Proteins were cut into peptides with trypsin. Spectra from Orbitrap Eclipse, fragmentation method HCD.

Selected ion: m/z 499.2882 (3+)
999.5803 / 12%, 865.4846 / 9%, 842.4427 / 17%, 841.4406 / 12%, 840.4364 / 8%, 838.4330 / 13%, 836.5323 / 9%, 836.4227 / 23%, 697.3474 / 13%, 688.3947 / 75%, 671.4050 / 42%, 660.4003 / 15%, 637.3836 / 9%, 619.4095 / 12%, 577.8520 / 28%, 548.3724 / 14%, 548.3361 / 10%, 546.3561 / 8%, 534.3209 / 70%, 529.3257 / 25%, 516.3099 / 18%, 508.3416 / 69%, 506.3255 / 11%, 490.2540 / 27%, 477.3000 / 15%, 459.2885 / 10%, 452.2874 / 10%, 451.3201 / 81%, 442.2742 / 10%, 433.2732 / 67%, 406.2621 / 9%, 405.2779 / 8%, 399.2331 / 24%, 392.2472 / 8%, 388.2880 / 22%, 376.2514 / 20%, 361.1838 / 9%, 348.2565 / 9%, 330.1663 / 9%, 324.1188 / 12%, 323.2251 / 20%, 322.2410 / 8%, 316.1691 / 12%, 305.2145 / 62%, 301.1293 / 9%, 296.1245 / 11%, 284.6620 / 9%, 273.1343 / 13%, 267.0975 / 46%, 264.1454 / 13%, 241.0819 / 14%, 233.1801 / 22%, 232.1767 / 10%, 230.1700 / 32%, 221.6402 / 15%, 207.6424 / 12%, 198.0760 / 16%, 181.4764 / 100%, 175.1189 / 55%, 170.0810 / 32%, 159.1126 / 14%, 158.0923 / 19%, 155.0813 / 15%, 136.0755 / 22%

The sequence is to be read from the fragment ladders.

Since the precursor at m/z 499.2882 has charge 3+, its neutral mass is 1494.843 Da.

The y-ion series, read from the C-terminus, with a start of 19.018 (water plus a proton):
y1 451.3201: +432.3023 = K(+304.21)
y2 508.3416: +57.0215 = G
y3 671.4050: +163.0634 = Y
y5 865.4846: +194.0796 = a gap that could be G + H
MH+ minus the last y ion: 630.37 = a gap that this step does not resolve

The b ions, taken from the N-terminus, build up from a proton (1.007):
b1 433.2732: +432.2659 = Q with the terminal +304.21
b2 534.3209: +101.0477 = T
b4 688.3947: +154.0738 = a gap that could be G + P

Given the precursor mass, the b ion at 534.3209 and the y ion at 865.4846 break bonds that are 97.05 apart: P
Given the precursor mass, the b ion at 688.3947 and the y ion at 865.4846 break bonds that are 57.02 apart: G
Given the precursor mass, the b ion at 688.3947 and the y ion at 671.4050 break bonds that are 137.06 apart: H

The matching sequence is [+304.2071]-QTPGHYGK[+304.2071], which has a calculated mass of 1494.844 Da.

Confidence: 0.99
Matched peaks:
  451.3201 y1
  688.3947 b4
  534.3209 b2
  508.3416 y2
  433.2732 b1
  305.2145 tag ion
  671.4050 y3
  136.0755 imm. Y
  516.3099 b2-18
  660.4003 a4
  506.3255 a2
  865.4846 y5
  405.2779 a1